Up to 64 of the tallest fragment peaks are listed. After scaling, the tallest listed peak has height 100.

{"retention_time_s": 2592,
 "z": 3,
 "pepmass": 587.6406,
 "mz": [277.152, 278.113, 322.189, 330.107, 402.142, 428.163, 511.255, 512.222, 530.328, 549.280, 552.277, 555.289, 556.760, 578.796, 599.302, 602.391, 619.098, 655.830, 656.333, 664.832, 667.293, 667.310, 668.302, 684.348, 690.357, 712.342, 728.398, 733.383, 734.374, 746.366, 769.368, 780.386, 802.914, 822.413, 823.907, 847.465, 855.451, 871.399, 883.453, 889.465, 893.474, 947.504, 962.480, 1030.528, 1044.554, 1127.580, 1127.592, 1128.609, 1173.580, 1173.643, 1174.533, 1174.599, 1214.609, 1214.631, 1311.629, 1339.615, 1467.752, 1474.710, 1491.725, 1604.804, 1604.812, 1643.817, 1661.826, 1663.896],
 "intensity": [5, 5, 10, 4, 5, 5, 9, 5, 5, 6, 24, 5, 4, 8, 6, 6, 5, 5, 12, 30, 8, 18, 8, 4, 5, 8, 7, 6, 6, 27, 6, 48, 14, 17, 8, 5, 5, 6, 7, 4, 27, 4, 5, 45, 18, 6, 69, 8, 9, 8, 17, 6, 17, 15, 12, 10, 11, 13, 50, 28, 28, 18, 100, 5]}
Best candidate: VGLYNSPHLIDFTER
Probability: 99%
Also possible: none in contention
Modified residues: none
Theoretical neutral mass: 1759.8893 Da
Precursor error: +6.0 ppm
Intensity explained: 57%
Backbone bonds with an ion: 11 of 14
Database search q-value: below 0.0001
Residues whose order the peaks leave open: F12-R15
Peak annotations:
int LY: 277.152
int YN: 278.113
y4: 552.277
y9-H2O++: 555.289
y10-NH3++: 599.302
y11-H2O++: 655.830
y11++: 664.832
y5: 667.310
y12++: 746.366
y6: 780.386
y13++: 802.914
y14-H2O++: 822.413
y7: 893.474
y8: 1030.528
y9: 1127.580
y10: 1214.609
y11-NH3: 1311.629
y12-NH3: 1474.710
y12: 1491.725
y13: 1604.804
y14-H2O: 1643.817
y14: 1661.826

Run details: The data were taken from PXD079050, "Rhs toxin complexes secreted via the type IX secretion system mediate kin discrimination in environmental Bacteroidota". The sample was prepared from Chryseobacterium nematophagum. The proteins underwent trypsin digestion. The spectra were recorded on timsTOF HT.